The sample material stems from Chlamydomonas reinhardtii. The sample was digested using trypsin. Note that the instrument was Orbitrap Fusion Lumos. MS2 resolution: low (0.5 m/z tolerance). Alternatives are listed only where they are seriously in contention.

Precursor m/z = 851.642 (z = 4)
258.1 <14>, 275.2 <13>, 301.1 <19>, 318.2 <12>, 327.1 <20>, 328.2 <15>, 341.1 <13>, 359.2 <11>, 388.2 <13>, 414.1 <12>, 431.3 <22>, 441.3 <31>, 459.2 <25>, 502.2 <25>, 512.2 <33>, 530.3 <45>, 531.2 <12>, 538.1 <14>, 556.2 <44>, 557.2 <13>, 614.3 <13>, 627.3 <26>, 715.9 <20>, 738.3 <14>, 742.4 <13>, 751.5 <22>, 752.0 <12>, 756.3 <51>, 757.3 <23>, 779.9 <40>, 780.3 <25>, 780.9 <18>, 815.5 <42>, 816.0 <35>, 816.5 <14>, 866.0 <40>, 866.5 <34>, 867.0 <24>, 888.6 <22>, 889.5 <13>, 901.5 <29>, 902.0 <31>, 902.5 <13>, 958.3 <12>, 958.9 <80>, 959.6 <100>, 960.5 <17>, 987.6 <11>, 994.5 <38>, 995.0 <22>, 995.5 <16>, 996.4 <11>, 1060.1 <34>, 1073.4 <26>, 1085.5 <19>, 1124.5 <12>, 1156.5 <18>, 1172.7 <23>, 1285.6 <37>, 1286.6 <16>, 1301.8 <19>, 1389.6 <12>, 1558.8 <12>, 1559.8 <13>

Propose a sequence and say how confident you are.
ASDGGAAPGGDGGDAEMADATAGAEEGQVKEEAGVKK (high, 90%)

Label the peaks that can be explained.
{"275.2": "y2", "888.6": "y8", "987.6": "y9", "1172.7": "y11", "1301.8": "y12", "715.9": "y13++", "751.5": "y14++", "1558.8": "y15", "779.9": "y15++", "815.5": "y16++", "866.0": "y17++", "901.5": "y18++", "994.5": "y20++", "1060.1": "y21++", "1124.5": "y22++", "1389.6": "y29++", "388.2": "b5", "459.2": "b6", "530.3": "b7", "627.3": "b8", "1085.5": "b14", "1156.5": "b15", "1285.6": "b16", "742.4": "y7-H2O", "441.3": "b6-H2O", "512.2": "b7-H2O", "431.3": "y4 or a6", "958.9": "y19++ or y30+++", "531.2": "b7 M+1", "889.5": "y8 M+1", "1286.6": "b16 M+1", "1559.8": "y15 M+1"}

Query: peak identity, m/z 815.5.
Peak at m/z 815.5, assigned y16++: the last 16 residues (AGAEEGQVKEEAGVKK), charge 2+.

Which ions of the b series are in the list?
b5, b6, b7, b8, b14, b15 and b16.